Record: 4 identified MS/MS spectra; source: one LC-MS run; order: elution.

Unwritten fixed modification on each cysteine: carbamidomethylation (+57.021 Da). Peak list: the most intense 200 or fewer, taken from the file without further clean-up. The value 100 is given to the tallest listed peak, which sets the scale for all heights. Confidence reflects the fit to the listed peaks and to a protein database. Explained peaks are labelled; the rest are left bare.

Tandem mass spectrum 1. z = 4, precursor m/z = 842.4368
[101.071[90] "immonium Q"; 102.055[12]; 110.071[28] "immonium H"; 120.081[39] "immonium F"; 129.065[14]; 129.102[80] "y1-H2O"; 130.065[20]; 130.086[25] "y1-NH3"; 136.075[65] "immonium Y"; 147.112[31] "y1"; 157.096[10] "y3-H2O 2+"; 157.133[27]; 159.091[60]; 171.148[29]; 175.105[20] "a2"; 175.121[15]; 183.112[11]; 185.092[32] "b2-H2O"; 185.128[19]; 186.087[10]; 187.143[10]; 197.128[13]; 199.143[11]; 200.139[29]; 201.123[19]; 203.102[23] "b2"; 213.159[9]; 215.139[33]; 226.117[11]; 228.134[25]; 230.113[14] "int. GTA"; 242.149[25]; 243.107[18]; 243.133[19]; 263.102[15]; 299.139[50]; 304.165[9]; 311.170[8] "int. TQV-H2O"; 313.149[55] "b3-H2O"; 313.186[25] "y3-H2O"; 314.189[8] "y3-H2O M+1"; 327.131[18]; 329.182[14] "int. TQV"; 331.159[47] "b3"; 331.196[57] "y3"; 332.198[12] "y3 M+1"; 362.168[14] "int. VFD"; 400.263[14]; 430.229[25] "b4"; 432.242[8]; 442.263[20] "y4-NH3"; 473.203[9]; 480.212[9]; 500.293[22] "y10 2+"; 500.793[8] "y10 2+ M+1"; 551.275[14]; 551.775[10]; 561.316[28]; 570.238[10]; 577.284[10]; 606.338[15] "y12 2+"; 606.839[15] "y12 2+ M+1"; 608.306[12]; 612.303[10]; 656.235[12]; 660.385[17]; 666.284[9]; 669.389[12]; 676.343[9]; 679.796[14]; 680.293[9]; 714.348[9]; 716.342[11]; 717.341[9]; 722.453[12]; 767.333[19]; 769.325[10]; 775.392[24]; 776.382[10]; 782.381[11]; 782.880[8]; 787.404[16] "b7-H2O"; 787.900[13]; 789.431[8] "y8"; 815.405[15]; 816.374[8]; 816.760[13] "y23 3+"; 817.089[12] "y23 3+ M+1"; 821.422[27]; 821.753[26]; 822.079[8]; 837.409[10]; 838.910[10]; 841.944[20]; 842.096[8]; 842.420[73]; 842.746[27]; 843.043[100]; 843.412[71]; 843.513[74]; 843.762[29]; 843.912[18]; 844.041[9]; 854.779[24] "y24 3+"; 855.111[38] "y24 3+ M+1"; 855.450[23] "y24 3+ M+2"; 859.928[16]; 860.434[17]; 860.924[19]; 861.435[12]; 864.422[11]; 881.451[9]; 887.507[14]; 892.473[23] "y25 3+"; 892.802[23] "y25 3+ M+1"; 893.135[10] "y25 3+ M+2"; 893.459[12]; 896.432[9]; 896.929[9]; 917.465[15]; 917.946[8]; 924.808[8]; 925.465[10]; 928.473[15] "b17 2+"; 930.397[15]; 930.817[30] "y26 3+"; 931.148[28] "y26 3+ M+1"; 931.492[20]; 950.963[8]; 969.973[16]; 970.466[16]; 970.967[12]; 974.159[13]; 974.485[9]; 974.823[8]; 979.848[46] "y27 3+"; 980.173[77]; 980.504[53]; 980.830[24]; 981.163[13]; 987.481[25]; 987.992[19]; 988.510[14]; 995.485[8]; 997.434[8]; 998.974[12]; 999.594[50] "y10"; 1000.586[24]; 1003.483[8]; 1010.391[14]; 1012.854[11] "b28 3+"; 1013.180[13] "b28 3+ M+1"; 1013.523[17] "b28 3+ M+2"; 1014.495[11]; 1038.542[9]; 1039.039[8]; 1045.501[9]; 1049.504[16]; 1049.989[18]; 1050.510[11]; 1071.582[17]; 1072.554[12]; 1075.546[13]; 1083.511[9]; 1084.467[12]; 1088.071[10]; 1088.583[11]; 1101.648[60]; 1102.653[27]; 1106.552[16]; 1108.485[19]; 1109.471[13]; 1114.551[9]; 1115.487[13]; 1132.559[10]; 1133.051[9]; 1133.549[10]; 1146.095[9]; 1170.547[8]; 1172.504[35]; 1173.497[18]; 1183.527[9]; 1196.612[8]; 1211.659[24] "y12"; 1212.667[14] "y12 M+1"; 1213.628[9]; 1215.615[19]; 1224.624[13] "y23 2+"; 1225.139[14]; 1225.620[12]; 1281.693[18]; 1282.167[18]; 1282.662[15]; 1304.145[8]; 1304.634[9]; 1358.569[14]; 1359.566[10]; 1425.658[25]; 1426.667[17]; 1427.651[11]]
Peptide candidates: {"TTQVFDINGTDVTPRPLYHPDPLTGTAKPSK": "highly likely, 90%"}
Elemental formula: C150H236N40O48
Calculated mass: 3365.7256 Da
Share of listed intensity explained: 32%
Protein match: Dynein axonemal intermediate chain 4 (DNAI4, Q5VTH9)
Order not shown by the fragments: G9-L17, Y18-H19, P20-D21, P22-L23, T24-K28, P29-S30

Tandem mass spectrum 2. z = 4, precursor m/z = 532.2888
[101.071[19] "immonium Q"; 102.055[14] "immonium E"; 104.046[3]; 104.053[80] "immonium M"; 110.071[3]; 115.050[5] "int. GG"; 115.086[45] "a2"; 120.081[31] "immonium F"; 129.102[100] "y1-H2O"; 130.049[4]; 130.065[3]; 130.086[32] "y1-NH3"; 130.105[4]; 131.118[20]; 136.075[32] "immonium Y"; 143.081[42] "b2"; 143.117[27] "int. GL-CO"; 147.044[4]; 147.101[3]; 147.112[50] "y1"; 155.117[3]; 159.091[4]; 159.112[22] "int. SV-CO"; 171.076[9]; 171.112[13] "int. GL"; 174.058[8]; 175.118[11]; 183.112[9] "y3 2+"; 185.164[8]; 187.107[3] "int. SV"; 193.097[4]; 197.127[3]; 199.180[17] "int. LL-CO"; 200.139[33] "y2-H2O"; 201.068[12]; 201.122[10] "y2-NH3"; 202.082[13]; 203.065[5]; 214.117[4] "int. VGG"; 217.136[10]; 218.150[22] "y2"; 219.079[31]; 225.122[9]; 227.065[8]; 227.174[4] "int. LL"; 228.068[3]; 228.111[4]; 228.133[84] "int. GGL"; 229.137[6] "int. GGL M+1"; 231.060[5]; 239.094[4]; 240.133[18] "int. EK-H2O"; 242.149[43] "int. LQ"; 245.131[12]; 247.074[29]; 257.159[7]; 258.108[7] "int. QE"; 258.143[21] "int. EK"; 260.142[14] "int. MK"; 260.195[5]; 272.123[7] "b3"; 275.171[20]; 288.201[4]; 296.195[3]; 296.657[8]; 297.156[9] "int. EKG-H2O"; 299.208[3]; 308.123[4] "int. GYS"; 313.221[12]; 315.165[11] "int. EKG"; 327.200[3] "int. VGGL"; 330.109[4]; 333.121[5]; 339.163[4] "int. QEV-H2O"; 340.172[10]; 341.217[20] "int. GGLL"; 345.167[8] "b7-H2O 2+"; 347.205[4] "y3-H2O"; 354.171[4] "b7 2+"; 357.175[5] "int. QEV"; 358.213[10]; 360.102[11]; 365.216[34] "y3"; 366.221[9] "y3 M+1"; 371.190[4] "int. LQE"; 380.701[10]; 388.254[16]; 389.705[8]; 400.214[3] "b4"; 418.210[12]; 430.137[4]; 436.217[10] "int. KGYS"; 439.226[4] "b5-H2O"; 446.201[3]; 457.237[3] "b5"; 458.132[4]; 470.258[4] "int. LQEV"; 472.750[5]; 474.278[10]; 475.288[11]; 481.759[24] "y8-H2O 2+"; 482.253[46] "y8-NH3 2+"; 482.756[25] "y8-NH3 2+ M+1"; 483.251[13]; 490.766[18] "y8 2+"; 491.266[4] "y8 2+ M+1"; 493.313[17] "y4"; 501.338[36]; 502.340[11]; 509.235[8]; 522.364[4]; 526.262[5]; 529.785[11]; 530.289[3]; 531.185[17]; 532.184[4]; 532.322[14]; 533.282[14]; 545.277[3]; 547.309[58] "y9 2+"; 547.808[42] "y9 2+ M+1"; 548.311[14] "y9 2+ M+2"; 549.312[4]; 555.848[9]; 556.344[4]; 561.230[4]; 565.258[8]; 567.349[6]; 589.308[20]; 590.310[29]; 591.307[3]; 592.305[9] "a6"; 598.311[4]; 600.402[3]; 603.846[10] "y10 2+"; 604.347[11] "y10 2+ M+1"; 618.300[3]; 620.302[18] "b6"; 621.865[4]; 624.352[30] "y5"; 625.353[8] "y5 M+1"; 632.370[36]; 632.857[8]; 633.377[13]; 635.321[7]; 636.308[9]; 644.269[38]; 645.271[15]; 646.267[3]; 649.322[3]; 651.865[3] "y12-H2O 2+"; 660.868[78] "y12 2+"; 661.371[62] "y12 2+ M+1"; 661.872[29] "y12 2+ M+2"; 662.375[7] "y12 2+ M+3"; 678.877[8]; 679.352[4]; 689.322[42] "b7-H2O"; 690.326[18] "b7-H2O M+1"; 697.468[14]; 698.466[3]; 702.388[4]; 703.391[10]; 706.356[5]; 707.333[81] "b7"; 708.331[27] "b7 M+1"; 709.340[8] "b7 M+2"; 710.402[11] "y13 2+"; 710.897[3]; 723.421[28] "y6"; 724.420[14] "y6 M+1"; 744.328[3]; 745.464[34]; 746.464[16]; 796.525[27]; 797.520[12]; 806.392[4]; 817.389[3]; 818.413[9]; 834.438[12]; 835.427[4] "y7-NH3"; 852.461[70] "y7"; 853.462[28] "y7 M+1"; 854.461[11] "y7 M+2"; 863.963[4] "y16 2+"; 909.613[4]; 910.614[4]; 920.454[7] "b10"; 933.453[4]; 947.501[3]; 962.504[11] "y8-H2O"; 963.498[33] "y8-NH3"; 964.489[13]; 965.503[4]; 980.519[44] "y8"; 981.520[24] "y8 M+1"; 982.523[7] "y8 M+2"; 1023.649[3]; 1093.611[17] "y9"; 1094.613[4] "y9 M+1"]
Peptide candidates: {"AAEKGYSVGGLLQEVMKFAK": "almost certain, 99%"}
Elemental formula: C96H156N24O28S
Calculated mass: 2125.1242 Da
Share of listed intensity explained: 66%
Protein match: A-kinase anchor protein 4 (AKAP4, Q5JQC9)
Order not shown by the fragments: none

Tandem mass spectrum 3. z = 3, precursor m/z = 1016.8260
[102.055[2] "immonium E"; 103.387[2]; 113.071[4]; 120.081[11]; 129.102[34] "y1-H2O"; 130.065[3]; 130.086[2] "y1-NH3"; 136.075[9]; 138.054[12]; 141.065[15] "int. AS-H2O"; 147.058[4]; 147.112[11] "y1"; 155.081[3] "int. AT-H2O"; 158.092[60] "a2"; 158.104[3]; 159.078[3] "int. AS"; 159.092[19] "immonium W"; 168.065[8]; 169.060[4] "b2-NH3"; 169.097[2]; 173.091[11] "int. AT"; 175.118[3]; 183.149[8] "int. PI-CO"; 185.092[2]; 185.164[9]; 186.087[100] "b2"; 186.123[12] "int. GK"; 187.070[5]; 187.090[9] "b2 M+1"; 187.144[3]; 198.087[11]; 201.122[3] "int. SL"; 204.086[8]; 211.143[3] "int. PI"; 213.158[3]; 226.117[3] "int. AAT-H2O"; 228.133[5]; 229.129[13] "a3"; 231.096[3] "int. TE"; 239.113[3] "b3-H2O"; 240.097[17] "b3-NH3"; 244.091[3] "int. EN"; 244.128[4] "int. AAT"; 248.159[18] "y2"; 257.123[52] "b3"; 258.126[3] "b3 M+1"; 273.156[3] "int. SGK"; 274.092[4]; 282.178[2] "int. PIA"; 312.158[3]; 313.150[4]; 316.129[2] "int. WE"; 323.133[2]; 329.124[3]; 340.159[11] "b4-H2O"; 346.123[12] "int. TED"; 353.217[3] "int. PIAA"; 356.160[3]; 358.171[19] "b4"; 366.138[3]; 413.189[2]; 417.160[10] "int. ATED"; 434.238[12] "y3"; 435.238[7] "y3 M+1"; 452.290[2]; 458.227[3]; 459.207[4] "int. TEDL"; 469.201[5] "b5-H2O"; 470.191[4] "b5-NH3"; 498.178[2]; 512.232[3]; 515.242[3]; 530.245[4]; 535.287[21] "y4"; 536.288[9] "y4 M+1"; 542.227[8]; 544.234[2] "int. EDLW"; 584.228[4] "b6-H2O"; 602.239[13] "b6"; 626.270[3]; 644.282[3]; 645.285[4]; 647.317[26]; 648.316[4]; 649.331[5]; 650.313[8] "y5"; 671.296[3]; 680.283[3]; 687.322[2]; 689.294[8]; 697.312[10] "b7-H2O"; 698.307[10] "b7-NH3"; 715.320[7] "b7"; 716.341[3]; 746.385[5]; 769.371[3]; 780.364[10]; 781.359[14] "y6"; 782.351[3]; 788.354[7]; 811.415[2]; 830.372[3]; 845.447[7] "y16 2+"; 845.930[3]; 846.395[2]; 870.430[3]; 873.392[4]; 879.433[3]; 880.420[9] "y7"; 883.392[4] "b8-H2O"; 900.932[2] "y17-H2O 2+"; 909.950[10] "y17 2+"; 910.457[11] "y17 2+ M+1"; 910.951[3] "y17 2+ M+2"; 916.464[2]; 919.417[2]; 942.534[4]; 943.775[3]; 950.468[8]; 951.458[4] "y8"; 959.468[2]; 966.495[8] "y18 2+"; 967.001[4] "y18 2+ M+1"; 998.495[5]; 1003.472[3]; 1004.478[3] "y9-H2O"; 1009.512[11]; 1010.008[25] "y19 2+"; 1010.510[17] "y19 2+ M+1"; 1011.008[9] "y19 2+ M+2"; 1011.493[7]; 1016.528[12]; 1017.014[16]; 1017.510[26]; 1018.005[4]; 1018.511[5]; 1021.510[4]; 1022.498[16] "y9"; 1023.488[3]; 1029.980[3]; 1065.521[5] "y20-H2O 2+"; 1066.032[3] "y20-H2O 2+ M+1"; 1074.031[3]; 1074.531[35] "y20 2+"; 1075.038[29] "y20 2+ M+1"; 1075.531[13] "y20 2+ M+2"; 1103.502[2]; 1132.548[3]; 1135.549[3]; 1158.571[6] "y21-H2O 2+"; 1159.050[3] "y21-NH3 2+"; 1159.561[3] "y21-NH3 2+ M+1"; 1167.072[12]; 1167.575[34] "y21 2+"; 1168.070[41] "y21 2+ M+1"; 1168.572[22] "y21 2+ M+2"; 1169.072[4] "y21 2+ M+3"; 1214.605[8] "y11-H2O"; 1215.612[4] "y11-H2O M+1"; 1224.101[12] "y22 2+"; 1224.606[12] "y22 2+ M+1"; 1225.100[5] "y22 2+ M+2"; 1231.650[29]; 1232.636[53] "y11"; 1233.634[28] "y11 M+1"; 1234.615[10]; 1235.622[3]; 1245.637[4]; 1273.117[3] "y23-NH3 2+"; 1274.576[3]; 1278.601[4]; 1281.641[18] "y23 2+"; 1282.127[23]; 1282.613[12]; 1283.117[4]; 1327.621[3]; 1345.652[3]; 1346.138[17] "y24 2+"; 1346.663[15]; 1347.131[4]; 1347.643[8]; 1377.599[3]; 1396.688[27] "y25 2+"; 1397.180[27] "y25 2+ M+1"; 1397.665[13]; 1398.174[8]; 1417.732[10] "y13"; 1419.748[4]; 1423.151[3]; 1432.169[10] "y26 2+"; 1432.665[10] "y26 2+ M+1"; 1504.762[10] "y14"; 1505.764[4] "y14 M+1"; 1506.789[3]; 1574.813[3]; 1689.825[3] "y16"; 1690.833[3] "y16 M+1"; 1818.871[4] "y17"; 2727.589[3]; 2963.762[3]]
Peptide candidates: {"NAATEDLWESLENASGKPIAAVMN(deam)TWTK": "almost certain, 99%"}
Elemental formula: C133H206N34O46S
Calculated mass: 3047.4546 Da
Share of listed intensity explained: 68%
Protein match: Puromycin-sensitive aminopeptidase (NPEPPS, P55786)
Order not shown by the fragments: N1-A2, N13-A14, G16-K17, P18-I19

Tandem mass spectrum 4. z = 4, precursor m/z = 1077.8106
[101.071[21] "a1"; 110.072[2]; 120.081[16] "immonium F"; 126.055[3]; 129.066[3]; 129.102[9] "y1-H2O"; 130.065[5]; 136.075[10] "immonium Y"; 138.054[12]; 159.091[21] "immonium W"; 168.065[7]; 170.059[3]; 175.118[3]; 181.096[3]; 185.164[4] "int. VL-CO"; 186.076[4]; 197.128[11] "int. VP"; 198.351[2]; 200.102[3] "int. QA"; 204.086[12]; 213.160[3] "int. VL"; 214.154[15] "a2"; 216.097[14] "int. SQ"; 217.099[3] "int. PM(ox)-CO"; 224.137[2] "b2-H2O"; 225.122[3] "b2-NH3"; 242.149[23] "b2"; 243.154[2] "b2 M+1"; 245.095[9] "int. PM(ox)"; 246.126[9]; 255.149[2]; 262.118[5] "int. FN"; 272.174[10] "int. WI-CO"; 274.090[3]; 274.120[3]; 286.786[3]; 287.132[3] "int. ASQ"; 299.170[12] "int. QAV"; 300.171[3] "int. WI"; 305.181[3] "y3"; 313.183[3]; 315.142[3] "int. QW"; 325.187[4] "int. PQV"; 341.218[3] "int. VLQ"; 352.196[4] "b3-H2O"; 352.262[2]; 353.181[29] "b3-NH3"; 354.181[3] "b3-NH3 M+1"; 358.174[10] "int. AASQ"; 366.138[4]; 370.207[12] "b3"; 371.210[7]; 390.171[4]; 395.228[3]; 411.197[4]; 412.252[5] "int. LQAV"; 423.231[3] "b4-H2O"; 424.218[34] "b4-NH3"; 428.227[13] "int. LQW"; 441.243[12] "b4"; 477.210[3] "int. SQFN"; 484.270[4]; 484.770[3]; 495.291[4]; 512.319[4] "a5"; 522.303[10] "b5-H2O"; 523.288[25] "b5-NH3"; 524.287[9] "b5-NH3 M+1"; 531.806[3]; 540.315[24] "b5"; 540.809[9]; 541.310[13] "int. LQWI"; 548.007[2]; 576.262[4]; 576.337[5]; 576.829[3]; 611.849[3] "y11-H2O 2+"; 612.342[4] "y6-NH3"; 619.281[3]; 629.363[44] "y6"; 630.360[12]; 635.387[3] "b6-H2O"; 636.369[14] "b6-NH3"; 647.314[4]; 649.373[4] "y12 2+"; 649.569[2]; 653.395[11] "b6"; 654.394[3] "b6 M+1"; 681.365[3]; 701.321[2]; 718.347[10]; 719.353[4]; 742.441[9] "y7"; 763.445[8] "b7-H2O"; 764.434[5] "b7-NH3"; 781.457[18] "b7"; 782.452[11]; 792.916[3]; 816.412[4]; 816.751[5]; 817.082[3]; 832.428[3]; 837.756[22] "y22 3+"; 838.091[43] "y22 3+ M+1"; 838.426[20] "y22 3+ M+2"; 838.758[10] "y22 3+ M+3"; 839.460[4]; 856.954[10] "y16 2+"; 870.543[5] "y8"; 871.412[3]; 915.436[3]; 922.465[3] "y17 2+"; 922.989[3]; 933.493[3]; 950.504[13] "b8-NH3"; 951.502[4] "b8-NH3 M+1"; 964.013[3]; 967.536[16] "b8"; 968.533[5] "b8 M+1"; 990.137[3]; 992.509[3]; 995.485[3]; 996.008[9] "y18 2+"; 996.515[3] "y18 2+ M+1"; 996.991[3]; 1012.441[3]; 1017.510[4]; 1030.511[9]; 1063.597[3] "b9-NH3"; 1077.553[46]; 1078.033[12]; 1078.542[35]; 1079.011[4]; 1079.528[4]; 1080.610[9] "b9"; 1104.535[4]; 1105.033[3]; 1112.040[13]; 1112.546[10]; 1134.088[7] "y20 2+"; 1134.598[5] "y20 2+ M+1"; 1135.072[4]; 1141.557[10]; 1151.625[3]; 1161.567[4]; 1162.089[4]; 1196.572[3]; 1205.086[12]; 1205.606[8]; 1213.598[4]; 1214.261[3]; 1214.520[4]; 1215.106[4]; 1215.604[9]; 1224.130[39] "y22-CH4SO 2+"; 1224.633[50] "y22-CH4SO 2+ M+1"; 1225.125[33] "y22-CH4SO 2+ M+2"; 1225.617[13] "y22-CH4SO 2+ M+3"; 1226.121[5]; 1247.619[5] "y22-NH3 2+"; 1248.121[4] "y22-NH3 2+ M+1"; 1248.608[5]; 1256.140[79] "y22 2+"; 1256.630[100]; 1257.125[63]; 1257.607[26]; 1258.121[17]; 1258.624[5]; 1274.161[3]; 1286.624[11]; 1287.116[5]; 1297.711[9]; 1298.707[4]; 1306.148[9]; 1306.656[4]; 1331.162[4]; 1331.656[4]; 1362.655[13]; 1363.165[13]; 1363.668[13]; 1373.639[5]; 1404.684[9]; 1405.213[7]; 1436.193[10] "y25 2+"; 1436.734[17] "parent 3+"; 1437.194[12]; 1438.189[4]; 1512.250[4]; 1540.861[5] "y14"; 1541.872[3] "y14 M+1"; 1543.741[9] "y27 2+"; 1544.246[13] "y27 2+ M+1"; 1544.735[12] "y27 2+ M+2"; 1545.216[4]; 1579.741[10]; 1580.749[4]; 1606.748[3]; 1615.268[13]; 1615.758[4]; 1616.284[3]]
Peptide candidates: {"QLQAVLQWIAASQFNVPM(ox)LYFMGDKDGQLEKLPQVSAK": "highly likely, 85%"}
Elemental formula: C196H307N49O56S2
Calculated mass: 4307.2123 Da
Share of listed intensity explained: 55%
Protein match: A-kinase anchor protein 4 (AKAP4, Q5JQC9)
Order not shown by the fragments: Q1-L2, S12-Q13, F14-V16, P17-M18, L19-Y20, G23-D24, K25-D26, G27-E30, P33-V35, S36-K38

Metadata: Taxon: Homo sapiens. Sample conditions: material: ejaculated spermatozoa. Protein cleavage by trypsin. MS/MS fragmentation: HCD.